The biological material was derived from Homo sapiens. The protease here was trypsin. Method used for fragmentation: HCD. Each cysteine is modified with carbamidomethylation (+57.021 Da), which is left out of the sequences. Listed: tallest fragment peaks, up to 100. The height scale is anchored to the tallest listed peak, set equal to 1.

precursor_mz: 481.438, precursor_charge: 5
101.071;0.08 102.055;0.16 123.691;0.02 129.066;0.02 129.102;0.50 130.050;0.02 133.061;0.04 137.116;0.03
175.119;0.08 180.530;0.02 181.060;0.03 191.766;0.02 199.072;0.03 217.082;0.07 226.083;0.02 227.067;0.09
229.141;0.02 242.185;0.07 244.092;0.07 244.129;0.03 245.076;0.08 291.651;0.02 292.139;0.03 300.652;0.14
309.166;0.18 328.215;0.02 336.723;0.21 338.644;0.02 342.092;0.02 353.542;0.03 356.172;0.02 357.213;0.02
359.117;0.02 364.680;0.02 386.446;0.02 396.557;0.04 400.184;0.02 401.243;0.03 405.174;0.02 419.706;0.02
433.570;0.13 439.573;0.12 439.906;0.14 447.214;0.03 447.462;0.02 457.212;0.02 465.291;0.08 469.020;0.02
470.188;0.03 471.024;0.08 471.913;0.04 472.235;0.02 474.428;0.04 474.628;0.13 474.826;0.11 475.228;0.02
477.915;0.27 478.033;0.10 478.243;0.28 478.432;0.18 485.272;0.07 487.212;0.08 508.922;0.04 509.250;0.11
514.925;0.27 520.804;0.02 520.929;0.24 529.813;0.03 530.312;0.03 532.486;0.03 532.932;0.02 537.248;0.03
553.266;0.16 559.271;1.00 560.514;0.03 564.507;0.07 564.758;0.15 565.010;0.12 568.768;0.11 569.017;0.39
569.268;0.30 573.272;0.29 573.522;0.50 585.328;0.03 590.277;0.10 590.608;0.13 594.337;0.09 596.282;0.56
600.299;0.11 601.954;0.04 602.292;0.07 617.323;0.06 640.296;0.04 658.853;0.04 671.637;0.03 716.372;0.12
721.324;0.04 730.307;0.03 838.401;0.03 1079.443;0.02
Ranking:
1. LKDQDQDEDEEEKEKRGRR (prob. 99%)
Molecular formula: C95H159N33O40 | Calculated mass: 2402.1422 Da | Bonds covered: 14 of 18 | Protein: General transcription factor IIF subunit 1 (GTF2F1, P35269) | Position in protein: 182-200 | Protein's organism: Homo sapiens | Stretches of unproven order: L1-K2, K15-R18
Fragment matches: 101.071 = imm Q, 102.055 = imm E, 175.119 = y1, 242.185 = b2, 291.651 = b5-H2O++, 292.139 = b5-NH3++, 300.652 = b5++, 336.723 = y5++, 353.542 = y8+++, 356.172 = b6-NH3++, 357.213 = b3, 359.117 = int. DQD, 364.680 = b6++, 396.557 = y9+++, 401.243 = y6++, 439.573 = y10+++, 439.906 = y10+++ isotope, 465.291 = y7++, 477.915 = y11+++, 478.033 = precursor-NH3^5, 485.272 = b4, 487.212 = int. KDQD, 520.804 = y8-H2O++, 520.929 = y12+++, 529.813 = y8++, 530.312 = y8++ isotope, 559.271 = y13+++, 585.328 = y9-H2O++, 594.337 = y9++, 600.299 = b5, 601.954 = y14+++, 602.292 = y14+++ isotope, 640.296 = y15+++, 658.853 = y10++, 716.372 = y11++, 721.324 = y17+++, 838.401 = y13++